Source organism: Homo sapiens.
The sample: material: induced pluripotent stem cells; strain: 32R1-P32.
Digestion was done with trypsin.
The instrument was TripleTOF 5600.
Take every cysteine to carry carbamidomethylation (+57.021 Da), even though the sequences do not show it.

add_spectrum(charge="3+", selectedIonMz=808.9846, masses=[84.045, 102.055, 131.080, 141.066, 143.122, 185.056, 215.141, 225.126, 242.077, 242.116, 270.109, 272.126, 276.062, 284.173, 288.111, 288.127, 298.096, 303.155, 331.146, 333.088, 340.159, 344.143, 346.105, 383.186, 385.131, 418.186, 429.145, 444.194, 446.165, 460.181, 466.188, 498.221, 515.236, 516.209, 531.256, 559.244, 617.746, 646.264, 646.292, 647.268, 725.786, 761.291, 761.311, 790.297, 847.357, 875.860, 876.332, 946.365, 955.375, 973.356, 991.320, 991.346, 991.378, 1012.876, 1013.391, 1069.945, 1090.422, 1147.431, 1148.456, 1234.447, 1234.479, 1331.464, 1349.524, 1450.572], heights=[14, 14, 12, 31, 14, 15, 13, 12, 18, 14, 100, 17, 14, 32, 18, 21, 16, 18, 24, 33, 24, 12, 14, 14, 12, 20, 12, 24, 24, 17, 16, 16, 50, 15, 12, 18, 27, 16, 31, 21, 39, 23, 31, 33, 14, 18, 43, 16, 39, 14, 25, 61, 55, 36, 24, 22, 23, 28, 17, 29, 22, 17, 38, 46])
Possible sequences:
  GTELDCGIETDSGVDDDMACHK [confident, 99%]
Modifications: only the fixed ones
Theoretical neutral mass: 2423.9516 Da
Cleavages seen: 15 of 21
Protein: Caspase-3 (CASP3, P42574)
Organism: Homo sapiens
Observed mass: 2423.932 Da
Matched peaks:
b3-H2O	270.109
y8	991.346
y4	515.236
y13	1450.572
y7	876.332
y13(2+)	725.786
y17(2+)	955.375
y12	1349.524
y18(2+)	1012.876
y14(2+)	790.297
int. DCG	333.088
y2	284.173
b2-H2O	141.066
y6	761.311
y5	646.292
y10	1147.431
y11(2+)	617.746
y3	444.194
int. CGI	331.146
y9	1090.422
y11	1234.479
int. GVD	272.126
int. CH	298.096
b5-H2O	498.221
y17-H2O(2+)	946.365
b4-H2O	383.186
y8-H2O	973.356
E-H2O immonium	84.045
E immonium	102.055
int. DC	276.062
a2	131.080